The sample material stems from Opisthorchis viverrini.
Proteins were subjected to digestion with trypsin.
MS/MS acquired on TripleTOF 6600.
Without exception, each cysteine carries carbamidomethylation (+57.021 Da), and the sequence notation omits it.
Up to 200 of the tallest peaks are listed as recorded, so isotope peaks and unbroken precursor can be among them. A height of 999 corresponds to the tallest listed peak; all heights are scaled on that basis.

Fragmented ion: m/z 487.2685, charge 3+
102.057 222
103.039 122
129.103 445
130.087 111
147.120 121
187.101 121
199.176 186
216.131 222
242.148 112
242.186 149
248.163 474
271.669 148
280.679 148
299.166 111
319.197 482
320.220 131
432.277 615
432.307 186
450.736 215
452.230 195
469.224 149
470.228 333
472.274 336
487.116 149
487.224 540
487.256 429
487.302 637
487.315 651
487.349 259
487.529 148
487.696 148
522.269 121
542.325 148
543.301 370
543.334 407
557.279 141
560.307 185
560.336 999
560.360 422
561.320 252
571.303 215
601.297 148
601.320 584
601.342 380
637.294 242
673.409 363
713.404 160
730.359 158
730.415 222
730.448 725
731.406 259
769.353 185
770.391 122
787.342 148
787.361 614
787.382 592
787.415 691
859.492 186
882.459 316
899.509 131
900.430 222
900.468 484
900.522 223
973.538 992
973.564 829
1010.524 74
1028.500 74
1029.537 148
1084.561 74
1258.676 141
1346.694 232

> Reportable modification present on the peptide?
Modifications to report: none.

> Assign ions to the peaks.
y5 = 560.336, y7 = 730.448, y4 = 432.277, b7 = 787.382, b5 = 601.320, b8 = 900.468, y3 = 319.197, y2 = 248.163, y1-18 = 129.103, b4 = 472.274, b8-18 = 882.459, b10^2+ = 571.303, b8^2+ = 450.736, y8 = 859.492, b6 = 730.359, b2 = 242.186, y5-18^2+ = 271.669, y5^2+ = 280.679, y5-18 = 542.325, y11-17^2+ = 601.297, y1-17 = 130.087, b9-18 = 1010.524

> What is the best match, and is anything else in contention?
KITEEEGLQLATK (0.99)

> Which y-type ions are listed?
y2, y3, y4, y5, y7 and y8.

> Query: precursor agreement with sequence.
Theoretical m/z 487.2716; mass error -6.4 ppm.

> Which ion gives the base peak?
The signal at m/z 560.336 corresponds to y5, namely the last 5 residues (QLATK), charge 1+.

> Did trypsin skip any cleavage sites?
1 skipped, after K1.